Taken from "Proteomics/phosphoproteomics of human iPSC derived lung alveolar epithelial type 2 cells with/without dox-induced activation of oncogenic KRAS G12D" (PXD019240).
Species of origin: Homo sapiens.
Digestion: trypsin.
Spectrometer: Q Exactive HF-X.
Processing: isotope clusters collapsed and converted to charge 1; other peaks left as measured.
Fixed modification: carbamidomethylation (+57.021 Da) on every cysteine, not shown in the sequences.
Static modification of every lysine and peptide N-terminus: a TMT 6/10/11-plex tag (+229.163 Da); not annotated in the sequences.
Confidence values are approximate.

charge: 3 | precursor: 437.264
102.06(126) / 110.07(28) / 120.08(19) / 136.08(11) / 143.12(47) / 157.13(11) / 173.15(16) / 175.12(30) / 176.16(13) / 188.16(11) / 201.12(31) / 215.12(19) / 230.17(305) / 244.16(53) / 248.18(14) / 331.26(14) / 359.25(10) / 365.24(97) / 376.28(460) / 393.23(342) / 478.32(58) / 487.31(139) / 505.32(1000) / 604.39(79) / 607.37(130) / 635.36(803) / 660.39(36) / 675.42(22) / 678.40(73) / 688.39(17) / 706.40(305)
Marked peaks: [(376.28, "y1 +K"), (505.32, "y2 +E"), (604.39, "y3 +V"), (675.42, "y4 +A"), (393.23, "b1 +Y"), (635.36, "b3 +LE"), (706.40, "b4 +A"), (359.25, "y1-NH3"), (487.31, "y2-H2O"), (244.16, "y2-H2O^2"), (688.39, "b4-H2O"), (365.24, "a1"), (478.32, "a2"), (607.37, "a3"), (678.40, "a4"), (102.06, "immonium E"), (136.08, "immonium Y"), (230.17, "intact tag")]
Assignment: YLEAVEK 99%
Elemental formula: C55[13C]8H102N10[15N]2O17
Calculated mass: 1308.7695 Da
Matched intensity: 93%
Bond coverage: 5 of 6
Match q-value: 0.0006
Protein match: RNA-binding protein RO60 (RO60, P10155)
Taxon: Homo sapiens
Precursor neutral mass: 1308.770 Da
Order not shown by the fragments: L2-E3